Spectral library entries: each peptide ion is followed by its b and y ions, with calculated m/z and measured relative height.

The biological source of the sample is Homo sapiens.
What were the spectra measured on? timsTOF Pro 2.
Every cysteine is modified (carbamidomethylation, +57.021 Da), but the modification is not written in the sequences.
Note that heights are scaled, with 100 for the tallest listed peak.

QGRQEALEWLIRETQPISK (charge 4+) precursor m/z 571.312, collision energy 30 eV
    234.1448 31 <y2>
    342.1884 9 <b3>
    392.2090 38 <b7^2>
    444.2816 37 <y4>
    470.2470 17 <b4>
    479.7694 51 <y8^2>
    536.3115 26 <y9^2>
    572.3402 28 <y5>
    592.8535 30 <y10^2>
    599.2896 15 <b5>
    670.3267 32 <b6>
    685.8932 22 <y11^2>
    740.9046 27 <b12^2>
    750.4145 100 <y12^2>
    783.4108 34 <b7>
    806.9565 31 <y13^2>
    842.4750 27 <y14^2>
    912.4534 15 <b8>
    919.9790 22 <b15^2>
    958.5316 23 <y8>
    968.5054 26 <b16^2>
    971.0256 21 <y16^2>
    1071.6157 20 <y9>
    1184.6997 24 <y10>

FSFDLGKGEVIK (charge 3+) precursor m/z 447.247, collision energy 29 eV
    260.1969 63 <y2>
    359.2653 55 <y3>
    365.7265 69 <y7^2>
    422.2686 81 <y8^2>
    479.7820 63 <y9^2>
    545.3293 54 <y5>
    553.3162 70 <y10^2>
    596.8323 36 <y11^2>
    597.3137 39 <b11^2>
    610.2871 39 <b5>
    673.4243 45 <y6>
    730.4457 100 <y7>
    843.5298 41 <y8>
    958.5568 47 <y9>

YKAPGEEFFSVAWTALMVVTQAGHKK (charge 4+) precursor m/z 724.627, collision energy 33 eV
    461.7189 100 <b8^2>
    535.2531 51 <b9^2>
    540.3253 86 <y5>
    578.7691 96 <b10^2>
    646.3195 27 <b6>
    663.8219 73 <b12^2>
    668.3839 63 <y6>
    692.3925 95 <y13^2>
    775.3621 58 <b7>
    785.4321 64 <y14^2>
    820.9507 71 <y15^2>
    868.4999 46 <y8>
    870.4849 53 <y16^2>
    914.0009 59 <y17^2>
    922.4305 48 <b8>
    967.5684 45 <y9>
    987.5351 69 <y18^2>
    1098.6089 38 <y10>
    1156.5310 35 <b10>
    1211.6929 53 <y11>
    1326.6365 31 <b12>

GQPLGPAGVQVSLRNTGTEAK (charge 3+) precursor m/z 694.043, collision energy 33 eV
    396.2242 47 <b4>
    453.2456 45 <b5>
    538.7884 81 <y10^2>
    730.3968 42 <y14^2>
    765.9153 58 <y15^2>
    788.4337 60 <b16^2>
    814.4418 76 <y16^2>
    842.9525 100 <y17^2>
    876.4534 41 <y8>
    899.4945 50 <y18^2>
    948.0209 46 <y19^2>
    1076.5695 45 <y10>
    1175.6378 22 <y11>

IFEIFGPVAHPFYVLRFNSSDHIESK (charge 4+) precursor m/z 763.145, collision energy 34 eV
    234.1448 100 <y2>
    261.1598 68 <b2>
    390.2024 98 <b3>
    503.2864 26 <b4>
    556.3004 57 <b10^2>
    613.3304 48 <y5>
    650.3548 47 <b5>
    707.3763 50 <b6>
    759.8926 61 <b13^2>
    847.9285 70 <y14^2>
    902.4214 27 <y8>
    969.9891 68 <y16^2>
    974.5346 53 <b9>
    1074.0371 67 <y18^2>
    1163.5327 52 <y10>
    1172.0977 59 <y20^2>
    1200.6084 41 <y21^2>
    1274.1426 73 <y22^2>

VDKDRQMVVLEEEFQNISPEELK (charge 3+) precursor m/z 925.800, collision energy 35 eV
    260.1969 9 <y2>
    389.2395 20 <y3>
    486.7502 43 <b8^2>
    518.2820 24 <y4>
    592.8264 47 <b10^2>
    602.8140 32 <y10^2>
    615.3348 47 <y5>
    657.3477 100 <b11^2>
    702.3668 54 <y6>
    721.8690 23 <b12^2>
    742.3842 48 <b6>
    786.3903 46 <b13^2>
    815.4509 26 <y7>
    859.9246 54 <b14^2>
    923.9538 52 <b15^2>
    929.4938 36 <y8>
    972.4931 35 <b8>
    980.9753 30 <b16^2>
    1037.5173 35 <b17^2>
    1057.5524 30 <y9>
    1071.5615 30 <b9>
    1081.0333 42 <b18^2>
    1081.5380 26 <y18^2>
    1204.6208 25 <y10>
    1313.6882 26 <b11>
    1315.1443 25 <b22^2>
    1333.6635 10 <y11>
    1442.7308 12 <b12>
    1462.7061 20 <y12>